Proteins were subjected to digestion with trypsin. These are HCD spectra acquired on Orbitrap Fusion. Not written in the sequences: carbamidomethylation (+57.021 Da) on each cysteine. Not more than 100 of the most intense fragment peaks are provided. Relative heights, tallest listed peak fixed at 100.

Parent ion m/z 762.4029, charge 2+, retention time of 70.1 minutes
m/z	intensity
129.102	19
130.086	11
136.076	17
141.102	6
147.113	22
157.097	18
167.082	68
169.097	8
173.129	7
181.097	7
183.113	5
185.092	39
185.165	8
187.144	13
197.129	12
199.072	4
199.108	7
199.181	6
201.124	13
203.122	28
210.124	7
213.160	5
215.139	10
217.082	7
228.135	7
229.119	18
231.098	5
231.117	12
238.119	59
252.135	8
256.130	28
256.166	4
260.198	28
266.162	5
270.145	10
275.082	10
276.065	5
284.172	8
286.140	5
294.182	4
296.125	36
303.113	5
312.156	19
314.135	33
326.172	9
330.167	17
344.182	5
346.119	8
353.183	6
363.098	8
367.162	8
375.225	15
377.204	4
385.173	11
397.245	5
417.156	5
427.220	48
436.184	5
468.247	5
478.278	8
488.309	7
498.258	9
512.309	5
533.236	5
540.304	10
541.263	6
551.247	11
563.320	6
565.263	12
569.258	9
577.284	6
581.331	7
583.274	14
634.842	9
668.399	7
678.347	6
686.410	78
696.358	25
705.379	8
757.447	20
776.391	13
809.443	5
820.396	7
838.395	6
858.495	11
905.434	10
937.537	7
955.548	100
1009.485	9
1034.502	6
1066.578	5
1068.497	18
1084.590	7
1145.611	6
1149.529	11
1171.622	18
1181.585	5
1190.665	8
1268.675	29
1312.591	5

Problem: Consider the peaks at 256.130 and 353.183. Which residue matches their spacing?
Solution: The observed gap, 97.053, agrees with the residue mass of proline (P), 97.053.

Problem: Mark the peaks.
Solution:
- 147.113: y1 +K
- 260.198: y2 +I
- 375.225: y3 +D
- 488.309: y4 +I
- 686.410: y6 +PT
- 757.447: y7 +A
- 858.495: y8 +T
- 955.548: y9 +P
- 478.278: y9^2
- 1084.590: y10 +E
- 1171.622: y11 +S
- 1268.675: y12 +P
- 634.842: y12^2
- 185.092: b2 +PS
- 256.130: b3 +A
- 353.183: b4 +P
- 569.258: b6 +SE
- 838.395: b9 +PTA
- 129.102: y1-H2O
- 130.086: y1-NH3
- 668.399: y6-H2O
- 937.537: y9-H2O
- 1066.578: y10-H2O
- 167.082: b2-H2O
- 238.119: b3-H2O
- 551.247: b6-H2O
- 157.097: a2
- 228.135: a3
- 541.263: a6
- 141.102: internal-AP-CO
- 169.097: internal-AP
- 181.097: internal-PT-H2O
- 187.144: internal-TI-CO
- 197.129: internal-TI-H2O
- 199.072: internal-SE-H2O
- 199.108: internal-PT
- 201.124: internal-ID-CO
- 215.139: internal-TI
- 217.082: internal-SE
- 229.119: internal-ID
- 252.135: internal-PTA-H2O
- 270.145: internal-PTA
- 296.125: internal-PSE-H2O
- 312.156: internal-TID-H2O
- 314.135: internal-PSE
- 330.167: internal-TID
- 385.173: internal-APSE
- 427.220: internal-PTID
- 468.247: internal-PTAPT
- 540.304: internal-PTIDI
- 581.331: internal-PTAPTI
- 583.274: internal-PSEPTA

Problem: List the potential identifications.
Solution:
1. PSAPSEPTAPTIDIK (confidence 0.99)

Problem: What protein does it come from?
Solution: Autotransporter beta-domain protein (HMPREF0397_1283, D5RDJ8), residues 225 to 239.

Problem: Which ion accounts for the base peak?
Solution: m/z 955.548 corresponds to y9, i.e. the last 9 residues (PTAPTIDIK), charge 1+.

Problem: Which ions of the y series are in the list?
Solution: y1, y2, y3, y4, y6, y7, y8, y9, y10, y11 and y12.

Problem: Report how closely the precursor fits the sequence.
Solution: The m/z should be 762.4012 in theory, so the error is +2.2 ppm.